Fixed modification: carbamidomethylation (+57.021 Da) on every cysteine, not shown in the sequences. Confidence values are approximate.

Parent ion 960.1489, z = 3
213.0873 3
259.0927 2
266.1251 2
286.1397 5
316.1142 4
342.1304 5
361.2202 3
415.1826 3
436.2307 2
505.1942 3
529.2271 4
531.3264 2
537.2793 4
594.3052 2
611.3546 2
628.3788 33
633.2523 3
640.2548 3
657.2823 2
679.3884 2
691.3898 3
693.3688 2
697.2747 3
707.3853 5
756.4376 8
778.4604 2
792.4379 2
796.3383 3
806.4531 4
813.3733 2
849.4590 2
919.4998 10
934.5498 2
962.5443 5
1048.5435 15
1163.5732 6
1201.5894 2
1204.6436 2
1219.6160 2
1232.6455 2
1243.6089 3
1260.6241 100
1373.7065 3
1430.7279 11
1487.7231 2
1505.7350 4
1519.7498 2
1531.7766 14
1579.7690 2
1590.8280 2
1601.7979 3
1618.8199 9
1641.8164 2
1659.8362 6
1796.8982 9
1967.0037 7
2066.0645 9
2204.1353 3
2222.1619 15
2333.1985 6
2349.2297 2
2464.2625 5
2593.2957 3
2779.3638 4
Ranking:
1. VGEENQGVVGLHQTGIPDEYQPGLSVR (99%)
PTMs: none
Molecular formula: C124H196N36O43
Precursor mass error: -0.3 ppm
Matched intensity: 88%
Backbone bonds with an ion: 20 of 26
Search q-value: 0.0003
Source protein: Major membrane protein I (mmpI3, A0ABY3YTV6)
Location: 408-434
Neutral mass: 2877.425 Da
Peak annotations: 361.2202 is y3; 531.3264 is y5; 628.3788 is y6; 756.4376 is y7; 919.4998 is y8; 1048.5435 is y9; 1163.5732 is y10; 1260.6241 is y11; 1373.7065 is y12; 1430.7279 is y13; 1531.7766 is y14; 1659.8362 is y15; 1796.8982 is y16; 1967.0037 is y18; 2066.0645 is y19; 2222.1619 is y21; 2464.2625 is y23; 1232.6455 is y23 2+; 2593.2957 is y24; 2779.3638 is y26; 286.1397 is b3; 415.1826 is b4; 529.2271 is b5; 657.2823 is b6; 813.3733 is b8; 1219.6160 is b12; 1505.7350 is b15; 1618.8199 is b16; 611.3546 is y6-NH3; 1641.8164 is y15-H2O; 2204.1353 is y21-H2O; 2333.1985 is y22-NH3; 640.2548 is b6-NH3; 697.2747 is b7-NH3; 1201.5894 is b12-H2O; 1487.7231 is b15-H2O; 1601.7979 is b16-NH3; 1590.8280 is a16; 213.0873 is int PD; 259.0927 is int EE; 266.1251 is int HQ; 316.1142 is int GEE; 342.1304 is int PDE; 436.2307 is int GLHQ; 505.1942 is int PDEY; 633.2523 is int PDEYQ

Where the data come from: Organism(s): Streptomyces rimosus subsp. rimosus. Sample conditions: material: cells. Protein digestion was performed with trypsin. Run on Q Exactive HF. Where isotope peaks gave a fragment's charge, it was converted to its singly charged m/z.